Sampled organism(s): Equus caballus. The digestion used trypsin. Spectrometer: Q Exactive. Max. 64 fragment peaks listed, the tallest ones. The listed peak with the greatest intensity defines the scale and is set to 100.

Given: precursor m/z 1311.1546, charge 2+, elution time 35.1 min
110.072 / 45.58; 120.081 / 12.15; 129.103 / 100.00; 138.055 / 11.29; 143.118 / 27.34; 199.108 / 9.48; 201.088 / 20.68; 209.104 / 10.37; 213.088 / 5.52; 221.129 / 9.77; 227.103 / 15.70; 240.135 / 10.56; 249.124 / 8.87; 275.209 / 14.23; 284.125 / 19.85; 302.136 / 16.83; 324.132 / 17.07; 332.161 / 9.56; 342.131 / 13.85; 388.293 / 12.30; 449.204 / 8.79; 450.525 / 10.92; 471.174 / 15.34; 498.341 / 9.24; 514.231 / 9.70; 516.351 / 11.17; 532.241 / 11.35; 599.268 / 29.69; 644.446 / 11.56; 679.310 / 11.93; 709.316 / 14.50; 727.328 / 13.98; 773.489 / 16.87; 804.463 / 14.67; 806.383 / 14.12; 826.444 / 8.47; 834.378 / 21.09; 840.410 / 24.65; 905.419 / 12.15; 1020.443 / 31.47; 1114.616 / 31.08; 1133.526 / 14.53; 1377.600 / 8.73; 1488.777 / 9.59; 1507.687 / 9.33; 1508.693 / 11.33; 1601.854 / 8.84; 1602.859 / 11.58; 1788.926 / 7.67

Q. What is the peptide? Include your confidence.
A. AETFTFHADIC(cam)TLPEDEKQIKK
Conf.: 99%

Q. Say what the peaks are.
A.
* 110.072 = Imm-H
* 120.081 = Imm-F
* 129.103 = y1-H2O
* 199.108 = int(PE-CO)
* 201.088 = b2
* 209.104 = int(HA)
* 221.129 = int(TF-CO)
* 227.103 = int(PE)
* 249.124 = int(TF)
* 275.209 = y2
* 284.125 = b3-H2O
* 302.136 = b3
* 324.132 = int(HAD)
* 342.131 = int(PED)
* 388.293 = y3
* 449.204 = b4
* 471.174 = int(PEDE)
* 498.341 = y4-H2O
* 516.351 = y4
* 532.241 = b5-H2O
* 599.268 = int(PEDEK)
* 644.446 = y5
* 679.310 = b6-H2O
* 727.328 = int(PEDEKQ)
* 773.489 = y6
* 806.383 = a7
* 834.378 = b7
* 905.419 = b8
* 1020.443 = b9
* 1114.616 = y9
* 1133.526 = b10
* 1488.777 = y12
* 1507.687 = b13
* 1508.693 = b13 iso1
* 1601.854 = y13
* 1602.859 = y13 iso1

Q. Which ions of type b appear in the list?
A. b2, b3, b4, b7, b8, b9, b10 and b13.

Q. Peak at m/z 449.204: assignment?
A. Identity of m/z 449.204: b4 - the first 4 residues (AETF), charge 1+.

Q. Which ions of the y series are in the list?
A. y2, y3, y4, y5, y6, y9, y12 and y13.